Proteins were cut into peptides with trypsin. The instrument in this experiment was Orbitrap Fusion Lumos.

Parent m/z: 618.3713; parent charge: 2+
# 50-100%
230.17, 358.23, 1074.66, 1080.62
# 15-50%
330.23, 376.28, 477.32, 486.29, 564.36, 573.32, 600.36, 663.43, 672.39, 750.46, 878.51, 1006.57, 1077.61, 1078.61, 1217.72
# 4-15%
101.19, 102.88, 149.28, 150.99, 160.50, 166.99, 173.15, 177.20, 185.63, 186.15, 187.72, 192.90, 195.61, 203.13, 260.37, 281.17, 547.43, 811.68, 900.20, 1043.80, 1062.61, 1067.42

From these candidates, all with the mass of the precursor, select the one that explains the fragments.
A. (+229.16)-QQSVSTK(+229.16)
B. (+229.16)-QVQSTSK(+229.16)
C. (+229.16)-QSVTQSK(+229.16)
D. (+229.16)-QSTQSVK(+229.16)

Chosen: A ((+229.16)-QQSVSTK(+229.16)).

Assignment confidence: 99%
Peaks accounted for: 376.28 (y1) | 477.32 (y2) | 564.36 (y3) | 663.43 (y4) | 750.46 (y5) | 878.51 (y6) | 358.23 (b1) | 486.29 (b2) | 573.32 (b3) | 672.39 (b4) | 330.23 (a1) | 230.17 (intact tag)